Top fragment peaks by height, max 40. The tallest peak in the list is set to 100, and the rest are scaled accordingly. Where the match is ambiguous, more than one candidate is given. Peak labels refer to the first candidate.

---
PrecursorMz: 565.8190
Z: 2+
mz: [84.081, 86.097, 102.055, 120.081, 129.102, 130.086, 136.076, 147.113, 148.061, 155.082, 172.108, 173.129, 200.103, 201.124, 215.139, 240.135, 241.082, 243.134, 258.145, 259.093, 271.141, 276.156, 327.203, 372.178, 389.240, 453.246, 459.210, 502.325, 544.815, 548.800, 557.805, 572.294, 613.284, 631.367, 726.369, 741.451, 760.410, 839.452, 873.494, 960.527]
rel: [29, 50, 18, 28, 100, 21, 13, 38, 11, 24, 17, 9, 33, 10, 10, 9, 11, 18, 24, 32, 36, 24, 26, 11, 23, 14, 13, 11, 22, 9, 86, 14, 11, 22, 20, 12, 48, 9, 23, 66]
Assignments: 84.081 (imm. K-NH3); 86.097 (imm. L/I); 102.055 (imm. E); 129.102 (y(1)-H2O); 130.086 (y(1)-NH3); 147.113 (y(1)); 240.135 (b(2)-H2O); 258.145 (b(2)); 276.156 (y(2)); 372.178 (int(LEE)); 389.240 (y(3)); 459.210 (int(SLEE)); 502.325 (y(4)); 631.367 (y(5)); 760.410 (y(6)); 873.494 (y(7)); 960.527 (y(8))
Ranking:
- [Acetyl]-KSLEEIIEK | 0.99
Calculated monoisotopic mass: 1129.6231 Da
Precursor error: +0.3 ppm
Share of listed intensity explained: 53%

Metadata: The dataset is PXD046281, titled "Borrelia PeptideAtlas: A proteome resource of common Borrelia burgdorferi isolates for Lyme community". Derived from Borreliella burgdorferi. Sample details: run type: fraction series; strain: B31-5A4; extract: total proteome, high pH reversed-phase fractionation; fraction: fraction 9.